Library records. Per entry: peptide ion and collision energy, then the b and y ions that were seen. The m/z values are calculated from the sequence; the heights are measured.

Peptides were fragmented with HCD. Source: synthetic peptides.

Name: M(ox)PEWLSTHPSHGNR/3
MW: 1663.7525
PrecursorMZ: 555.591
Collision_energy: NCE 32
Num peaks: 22
175.119 10 y1
242.125 6 y4 2+
245.095 11 b2
285.641 3 y5 2+
334.167 45 y6 2+
346.183 6 y3
374.138 9 b3
402.697 13 y7 2+
453.220 6 y8 2+
483.242 18 y4
496.736 34 y9 2+
553.279 23 y10 2+
570.274 13 y5
646.318 36 y11 2+
667.327 100 y6
673.301 6 b5
710.839 17 y12 2+
759.366 16 y13 2+
804.386 9 y7
905.434 5 y8
992.466 10 y9
1105.550 3 y10

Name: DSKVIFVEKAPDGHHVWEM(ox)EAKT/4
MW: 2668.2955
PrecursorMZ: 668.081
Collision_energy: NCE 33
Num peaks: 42
120.066 27 y1
203.066 13 b2
248.160 64 y2
319.198 28 y3
331.161 48 b3
430.230 100 b4
448.240 9 y4
518.233 20 y13 3+
541.912 5 y14 3+
543.314 60 b5
554.286 25 b15 3+
559.316 26 b10 2+
573.766 23 y9 2+
587.309 7 b16 3+
595.276 19 y5
642.296 8 y10 2+
649.336 8 b17 3+
665.356 8 b12 2+
670.806 19 y11 2+
690.382 61 b6
692.350 19 b18 3+
709.670 8 y18 3+
724.318 14 y6
728.320 7 y12 2+
741.362 16 b19 3+
747.365 15 y19 3+
762.396 35 b14 2+
776.846 80 y13 2+
780.388 20 y20 3+
784.376 19 b20 3+
789.451 27 b7
812.365 40 y14 2+
830.926 8 b15 2+
876.412 18 y15 2+
880.460 13 b16 2+
910.398 50 y7
918.493 22 b8
940.933 15 y16 2+
990.468 7 y17 2+
1009.466 20 y8
1064.002 6 y18 2+
1146.525 9 y9

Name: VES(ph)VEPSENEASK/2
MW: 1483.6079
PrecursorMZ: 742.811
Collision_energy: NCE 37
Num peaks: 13
147.113 8 y1
229.118 18 b2
234.145 10 y2
305.182 12 y3
396.117 10 b3
431.201 7 y8 2+
434.225 10 y4
548.267 17 y5
677.310 8 y6
764.342 11 y7
861.395 100 y8
990.437 16 y9
1089.506 4 y10

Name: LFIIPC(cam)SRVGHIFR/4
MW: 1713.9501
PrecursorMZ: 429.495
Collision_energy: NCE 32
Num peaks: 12
175.119 9 y1
261.160 13 b2
322.187 2 y2
410.217 27 y10 3+
435.271 2 y3
486.280 7 y8 2+
566.296 20 y9 2+
614.822 100 y10 2+
629.352 2 y5
671.364 15 y11 2+
727.906 3 y12 2+
728.420 5 y6

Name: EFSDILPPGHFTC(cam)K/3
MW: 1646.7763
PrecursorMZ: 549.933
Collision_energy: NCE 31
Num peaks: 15
147.113 2 y1
277.118 3 b2
307.143 2 y2
346.663 1 y5 2+
408.191 2 y3
423.700 16 y7 2+
472.226 100 y8 2+
528.768 10 y9 2+
555.260 3 y4
686.340 1 y12 2+
692.318 1 y5
749.340 3 y6
846.393 26 y7
943.445 33 y8
1056.530 2 y9

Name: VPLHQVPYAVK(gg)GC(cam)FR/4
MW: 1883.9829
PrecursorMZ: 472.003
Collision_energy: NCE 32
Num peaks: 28
175.119 7 y1
197.128 5 b2
288.169 14 b5 2+
322.187 5 y2
337.703 4 b6 2+
386.229 2 b7 2+
391.192 14 y5 2+
404.538 2 y9 3+
440.727 13 y6 2+
447.271 6 b4
467.761 1 b8 2+
482.218 10 y3
503.279 2 b9 2+
525.933 2 y12 3+
539.240 100 y4
557.777 3 y8 2+
575.330 46 b5
595.979 1 y14 3+
606.303 22 y9 2+
674.398 13 b6
781.377 46 y5
788.396 1 y12 2+
880.446 17 y6
934.515 2 b8
951.483 23 y7
1005.552 7 b9
1114.546 7 y8
1211.599 3 y9